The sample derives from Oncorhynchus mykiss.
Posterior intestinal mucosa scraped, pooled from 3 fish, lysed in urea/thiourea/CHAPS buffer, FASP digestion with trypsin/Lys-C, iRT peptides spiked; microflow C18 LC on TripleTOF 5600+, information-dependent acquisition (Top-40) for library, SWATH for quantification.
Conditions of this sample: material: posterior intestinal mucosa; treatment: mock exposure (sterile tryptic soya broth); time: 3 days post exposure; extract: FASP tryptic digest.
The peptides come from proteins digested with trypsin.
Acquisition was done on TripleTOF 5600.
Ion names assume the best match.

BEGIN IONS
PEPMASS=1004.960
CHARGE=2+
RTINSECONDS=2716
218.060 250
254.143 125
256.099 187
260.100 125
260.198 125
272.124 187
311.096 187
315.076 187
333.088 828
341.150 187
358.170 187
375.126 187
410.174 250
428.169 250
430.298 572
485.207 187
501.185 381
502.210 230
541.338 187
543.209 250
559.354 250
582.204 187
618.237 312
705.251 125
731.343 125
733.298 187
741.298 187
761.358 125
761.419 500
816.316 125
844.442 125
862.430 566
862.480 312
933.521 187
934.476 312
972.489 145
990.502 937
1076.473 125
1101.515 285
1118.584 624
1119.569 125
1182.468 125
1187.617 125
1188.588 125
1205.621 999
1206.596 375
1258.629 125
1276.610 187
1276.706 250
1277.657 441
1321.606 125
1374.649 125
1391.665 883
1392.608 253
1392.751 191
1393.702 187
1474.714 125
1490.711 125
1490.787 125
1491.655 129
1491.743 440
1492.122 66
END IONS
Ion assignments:
* 260.198 = y2
* 430.298 = y4
* 559.354 = y5
* 761.419 = y7
* 990.502 = y10
* 1118.584 = y11
* 1205.621 = y12
* 1391.665 = y14
* 1490.711 = y15
* 541.338 = y5-H2O
* 844.442 = y8-H2O
* 972.489 = y10-H2O
* 1188.588 = y12-NH3
* 1258.629 = y13-H2O
* 1374.649 = y14-NH3
* 341.150 = b4-H2O
* 501.185 = b5-H2O
* 272.124 = internal VDG
* 333.088 = internal DGC(+57.02)
Best match: SVDGC(+57.02)VDASQGATSDEGLLK [probable, 90%]
Modified residues: carbamidomethylation on C5 | Molecular formula: C80H133N23O35S | Theoretical neutral mass: 2007.9055 Da | Bond coverage: 9 of 19 | Stretches of unproven order: S1-C5, D7-A8, G11-T13, S14-D15, G17-L18, L19-K20